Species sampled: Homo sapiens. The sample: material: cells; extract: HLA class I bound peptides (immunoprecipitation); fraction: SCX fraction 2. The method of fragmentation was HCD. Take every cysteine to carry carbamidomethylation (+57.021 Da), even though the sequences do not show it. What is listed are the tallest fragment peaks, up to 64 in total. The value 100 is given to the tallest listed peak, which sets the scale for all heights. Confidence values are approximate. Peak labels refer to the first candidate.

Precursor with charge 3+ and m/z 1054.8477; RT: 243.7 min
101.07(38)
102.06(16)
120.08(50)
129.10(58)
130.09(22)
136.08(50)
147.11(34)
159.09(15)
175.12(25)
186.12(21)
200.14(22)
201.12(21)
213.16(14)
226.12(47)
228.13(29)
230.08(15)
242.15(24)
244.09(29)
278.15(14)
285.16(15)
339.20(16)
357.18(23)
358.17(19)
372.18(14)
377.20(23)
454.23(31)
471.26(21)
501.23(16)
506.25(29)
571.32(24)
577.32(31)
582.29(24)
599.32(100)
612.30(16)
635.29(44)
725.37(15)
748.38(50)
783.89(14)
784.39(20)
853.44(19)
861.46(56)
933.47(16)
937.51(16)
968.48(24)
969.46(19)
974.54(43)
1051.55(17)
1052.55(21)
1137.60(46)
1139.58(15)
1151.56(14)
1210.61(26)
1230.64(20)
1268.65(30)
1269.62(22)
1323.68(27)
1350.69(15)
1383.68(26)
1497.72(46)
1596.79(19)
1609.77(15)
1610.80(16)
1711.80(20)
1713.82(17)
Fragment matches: 147.11 y1, 377.20 y3, 506.25 y4, 635.29 y5, 748.38 y6, 861.46 y7, 974.54 y8, 1137.60 y9, 1268.65 y10, 1383.68 y11, 1497.72 y12, 1596.79 y13, 1711.80 y14, 186.12 b2, 358.17 b4, 471.26 b5, 599.32 b6, 937.51 b9, 1052.55 b10, 1139.58 b11, 1210.61 b12, 1323.68 b13, 783.89 b15 2+, 1151.56 b21 2+, 129.10 y1-H2O, 130.09 y1-NH3, 968.48 y16-NH3 2+, 226.12 b3-NH3, 454.23 b5-NH3, 582.29 b6-NH3, 571.32 a6, 230.08 internal ND, 242.15 internal LQ, 244.09 internal QD, 339.20 internal LQP, 357.18 internal DLQ, 612.30 internal PQLDSA, 101.07 immonium Q, 102.06 immonium E, 136.08 immonium Y, 784.39 b15 2+ isotope
Sequence: GKGDLQPQLDSALQDVNDMYLLLEETEK
Reliability: 0.90
Modified residues: none; Elemental formula: C136H220N34O50S; Matched intensity: 73%; Cleavages seen: 22 of 27; Protein's organism: Homo sapiens; Observed mass: 3161.521 Da; Residues whose order the peaks leave open: G1-K2, G3-D4, P7-L9, T26-E27